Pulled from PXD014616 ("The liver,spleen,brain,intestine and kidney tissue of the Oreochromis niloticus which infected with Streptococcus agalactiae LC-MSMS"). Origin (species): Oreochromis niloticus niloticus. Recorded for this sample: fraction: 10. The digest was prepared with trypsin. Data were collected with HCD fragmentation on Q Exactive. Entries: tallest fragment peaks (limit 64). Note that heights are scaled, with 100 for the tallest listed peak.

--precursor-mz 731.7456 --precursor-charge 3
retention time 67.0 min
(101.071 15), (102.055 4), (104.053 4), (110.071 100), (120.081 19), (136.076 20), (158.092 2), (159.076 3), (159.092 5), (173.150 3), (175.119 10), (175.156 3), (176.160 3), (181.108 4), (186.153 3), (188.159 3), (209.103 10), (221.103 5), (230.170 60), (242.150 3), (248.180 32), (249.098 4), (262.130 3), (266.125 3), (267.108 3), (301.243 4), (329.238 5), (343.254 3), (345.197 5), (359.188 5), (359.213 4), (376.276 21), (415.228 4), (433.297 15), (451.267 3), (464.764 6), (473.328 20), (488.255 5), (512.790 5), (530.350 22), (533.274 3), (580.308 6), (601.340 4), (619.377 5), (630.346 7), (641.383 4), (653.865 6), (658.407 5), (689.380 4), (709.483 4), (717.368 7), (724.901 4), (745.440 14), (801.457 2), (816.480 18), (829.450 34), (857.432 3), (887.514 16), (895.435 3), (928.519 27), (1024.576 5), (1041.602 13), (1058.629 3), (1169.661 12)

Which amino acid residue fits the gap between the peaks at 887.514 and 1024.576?
Gap of 137.062 observed, consistent with residue mass 137.059 for histidine (H).

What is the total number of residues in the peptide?
A total of 16 residues.

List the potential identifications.
* (tmt)-EELEVVLQHAASQGPK(tmt) (confidence 99%)

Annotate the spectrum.
ion	m/z
y1	376.276
y2	473.328
y3	530.350
y4	658.407
y5	745.440
y6	816.480
y7	887.514
y8	1024.576
y8++	512.790
b1	359.213
b2	488.255
b3	601.340
b5	829.450
b6	928.519
b7	1041.602
b8	1169.661
b9++	653.865
b10++	689.380
b11++	724.901
y4-NH3	641.383
a5	801.457
int(AS)	159.076
int(HA-CO)	181.108
int(HA)	209.103
int(LQ)	242.150
int(QH)	266.125
imm. Q	101.071
imm. E	102.055
imm. H	110.071
intact tag	230.170